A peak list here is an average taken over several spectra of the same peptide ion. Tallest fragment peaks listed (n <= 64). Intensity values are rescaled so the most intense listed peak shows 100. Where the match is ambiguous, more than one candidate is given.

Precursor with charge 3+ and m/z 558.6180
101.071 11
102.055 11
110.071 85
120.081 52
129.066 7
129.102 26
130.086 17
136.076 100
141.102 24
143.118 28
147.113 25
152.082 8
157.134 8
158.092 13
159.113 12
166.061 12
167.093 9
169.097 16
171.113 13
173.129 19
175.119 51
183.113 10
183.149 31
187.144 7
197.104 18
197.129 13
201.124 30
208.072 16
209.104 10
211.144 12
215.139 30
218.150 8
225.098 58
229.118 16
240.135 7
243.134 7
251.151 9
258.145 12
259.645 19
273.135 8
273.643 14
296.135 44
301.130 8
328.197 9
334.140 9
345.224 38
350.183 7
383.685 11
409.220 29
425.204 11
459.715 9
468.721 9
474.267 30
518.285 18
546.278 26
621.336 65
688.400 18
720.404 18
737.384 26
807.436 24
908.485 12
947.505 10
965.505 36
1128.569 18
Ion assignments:
mz,ion
102.055,immonium E
110.071,immonium H
120.081,immonium F
136.076,immonium Y
143.118,int(GI-28)
158.092,y1-17
171.113,int(GI)
175.119,y1
197.104,a2
209.104,int(HA)
225.098,b2
251.151,int(LH)
273.135,int(HY-28)
273.643,b5(2+)
296.135,b3
301.130,int(HY)
328.197,y3-17
334.140,int(FEG)
345.224,y3
383.685,b7(2+)
409.220,b4
425.204,b8-18(2+)
468.721,b9-18(2+)
474.267,y4
518.285,a5
546.278,b5
621.336,y5
720.404,y6
807.436,y7
908.485,y8
965.505,y9
1128.569,y10
Possible sequences:
1. SHALHYGTSVFEGIR | 0.99
Modified residues: none
Elemental formula: C75H112N22O22
Theoretical neutral mass: 1672.8322 Da
Bonds covered: 12 of 14
Species: Escherichia coli
Order not fixed by the main ion series: S1-H2, G13-I14

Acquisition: The sample was prepared from Escherichia coli. Ions fragmented via HCD.